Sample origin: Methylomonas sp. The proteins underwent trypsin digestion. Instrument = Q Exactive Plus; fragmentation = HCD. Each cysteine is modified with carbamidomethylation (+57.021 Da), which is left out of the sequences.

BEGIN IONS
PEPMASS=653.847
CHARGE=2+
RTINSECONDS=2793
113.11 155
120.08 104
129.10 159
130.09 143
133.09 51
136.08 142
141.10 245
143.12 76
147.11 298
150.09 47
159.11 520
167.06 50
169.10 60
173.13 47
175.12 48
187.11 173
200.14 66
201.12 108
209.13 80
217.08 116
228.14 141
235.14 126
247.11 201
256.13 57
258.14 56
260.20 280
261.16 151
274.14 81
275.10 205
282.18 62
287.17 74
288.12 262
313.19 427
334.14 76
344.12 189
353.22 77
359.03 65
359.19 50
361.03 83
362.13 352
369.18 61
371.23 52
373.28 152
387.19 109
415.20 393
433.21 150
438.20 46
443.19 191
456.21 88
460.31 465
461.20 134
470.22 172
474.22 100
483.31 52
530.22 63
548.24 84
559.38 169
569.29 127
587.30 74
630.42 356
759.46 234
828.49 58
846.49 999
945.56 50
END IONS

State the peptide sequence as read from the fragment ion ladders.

A precursor at m/z 653.847 with charge 2+ means a neutral mass of 1305.679 Da.

y series from the C-terminal end, starting value H2O + H+ (19.018):
y1 147.11: +128.09 = K
y2 260.20: +113.09 = L/I
y3 373.28: +113.08 = L/I
y4 460.31: +87.03 = S
y5 559.38: +99.07 = V
y6 630.42: +71.04 = A
y7 759.46: +129.04 = E
y8 846.49: +87.03 = S
y9 945.56: +99.07 = V
Interval from the last y ion to the full peptide (MH+): 361.13 = an open gap

With a proton (1.007) as the starting point, the b ladder from the N-terminus reads:
b2 275.10: +274.09 = tentatively C(+57.02) + N, order unknown
b3 362.13: +87.03 = S
b4 461.20: +99.07 = V
b5 548.24: +87.04 = S

Result: (274.09 Da)SVSEAVSLLK, incomplete where a mass is shown. Read L as L or I.

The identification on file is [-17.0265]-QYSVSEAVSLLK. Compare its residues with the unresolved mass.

[-17.0265]-QY weighs 274.095, for the gap of 274.09.
Whole peptide: calculated 1305.682 Da, measured 1305.679.

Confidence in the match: 0.99
Fragment matches: 147.11 y(1); 260.20 y(2); 373.28 y(3); 460.31 y(4); 559.38 y(5); 630.42 y(6); 759.46 y(7); 846.49 y(8); 945.56 y(9); 275.10 b(2); 362.13 b(3); 461.20 b(4); 548.24 b(5); 129.10 y(1)-H2O; 130.09 y(1)-NH3; 371.23 y(7)-H2O 2+; 828.49 y(8)-H2O; 344.12 b(3)-H2O; 443.19 b(4)-H2O; 530.22 b(5)-H2O; 247.11 a(2); 334.14 a(3); 433.21 a(4); 159.11 internal-SV-CO; 169.10 internal-SV-H2O; 173.13 internal-SL-CO; 187.11 internal-SV; 201.12 internal-SL; 217.08 internal-SE; 256.13 internal-SVS-H2O; 258.14 internal-AVS; 274.14 internal-SVS; 288.12 internal-SEA; 387.19 internal-VSEA; 136.08 Imm-Y